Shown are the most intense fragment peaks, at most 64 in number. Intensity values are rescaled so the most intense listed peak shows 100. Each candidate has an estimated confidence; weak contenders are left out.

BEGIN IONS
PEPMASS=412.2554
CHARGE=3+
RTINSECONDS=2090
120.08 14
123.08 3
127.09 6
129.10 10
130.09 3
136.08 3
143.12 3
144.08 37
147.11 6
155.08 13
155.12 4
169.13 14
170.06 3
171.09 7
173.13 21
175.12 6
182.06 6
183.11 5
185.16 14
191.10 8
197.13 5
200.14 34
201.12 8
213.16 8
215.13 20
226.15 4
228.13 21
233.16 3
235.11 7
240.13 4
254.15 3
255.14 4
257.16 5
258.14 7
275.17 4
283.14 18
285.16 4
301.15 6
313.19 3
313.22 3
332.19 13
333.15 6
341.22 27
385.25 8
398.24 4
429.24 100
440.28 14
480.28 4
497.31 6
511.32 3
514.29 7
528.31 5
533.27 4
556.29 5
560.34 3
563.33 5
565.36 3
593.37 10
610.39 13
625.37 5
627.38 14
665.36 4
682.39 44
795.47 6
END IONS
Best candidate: NILVIGPVPGQK (prob. 99%)
Formula: C57H99N15O15; Precursor error: -0.1 ppm; Intensity explained: 66%; Backbone bonds with an ion: 10 of 11; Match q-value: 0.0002
Annotation:
y4: 429.24
y7: 682.39
a2: 200.14
b3: 341.22
b2: 228.13
y4^2+: 215.13
int(PGQ): 283.14
b4: 440.28
int(PV-CO): 169.13
int(LV-CO): 185.16
y3: 332.19
b6: 610.39
int(GP): 155.08
b6-NH3: 593.37
y1-H2O: 129.10
int(LV): 213.16
y2-NH3: 258.14
y8: 795.47
y1: 147.11
int(GP-CO): 127.09
y6: 625.37
y2-H2O: 257.16
y5: 528.31
int(PV): 197.13
y2: 275.17
y8^2+: 398.24
y7-NH3: 665.36
y6^2+: 313.19
a3: 313.22
y1-NH3: 130.09
int(GPV): 254.15

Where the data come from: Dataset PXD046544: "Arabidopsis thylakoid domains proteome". Sample: Arabidopsis thaliana. Conditions of this sample: strain: Col-0; genotype: wild type; material: thylakoid stroma lamellae fraction. Peptides were produced with trypsin as the protease. Acquisition details: instrument Q Exactive, fragmentation HCD.